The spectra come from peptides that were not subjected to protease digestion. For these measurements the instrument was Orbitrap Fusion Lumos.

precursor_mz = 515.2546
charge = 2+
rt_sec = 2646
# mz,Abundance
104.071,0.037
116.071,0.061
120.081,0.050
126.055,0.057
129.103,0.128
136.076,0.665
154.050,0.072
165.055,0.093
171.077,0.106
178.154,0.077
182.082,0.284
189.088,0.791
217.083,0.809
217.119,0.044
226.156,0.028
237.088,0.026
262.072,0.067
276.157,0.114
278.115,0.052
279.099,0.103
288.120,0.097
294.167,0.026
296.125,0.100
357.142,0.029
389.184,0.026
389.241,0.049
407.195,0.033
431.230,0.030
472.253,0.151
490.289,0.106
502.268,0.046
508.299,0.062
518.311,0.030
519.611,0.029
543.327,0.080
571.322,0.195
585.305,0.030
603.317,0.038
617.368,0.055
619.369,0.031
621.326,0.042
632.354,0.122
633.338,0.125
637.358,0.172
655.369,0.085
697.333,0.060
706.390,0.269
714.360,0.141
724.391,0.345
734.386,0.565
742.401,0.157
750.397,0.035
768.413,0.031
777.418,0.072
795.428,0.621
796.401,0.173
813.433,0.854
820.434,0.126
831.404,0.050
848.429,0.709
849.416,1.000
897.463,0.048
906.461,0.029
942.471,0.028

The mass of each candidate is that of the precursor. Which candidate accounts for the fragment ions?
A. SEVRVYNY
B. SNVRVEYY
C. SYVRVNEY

Best fit: A

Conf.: 0.99
Annotated peaks: y1 at 182.08; y2 at 296.13; y5 at 714.36; y6 at 813.43; y7 at 942.47; b2 at 217.08; b4 at 472.25; b5 at 571.32; b6 at 734.39; b7 at 848.43; y2-H2O at 278.12; y2-NH3 at 279.10; y5-NH3 at 697.33; y6-NH3 at 796.40; b7-NH3 at 831.40; a2 at 189.09; a5 at 543.33; a6 at 706.39; a7 at 820.43; internal VRVY at 518.31; imm(Y) at 136.08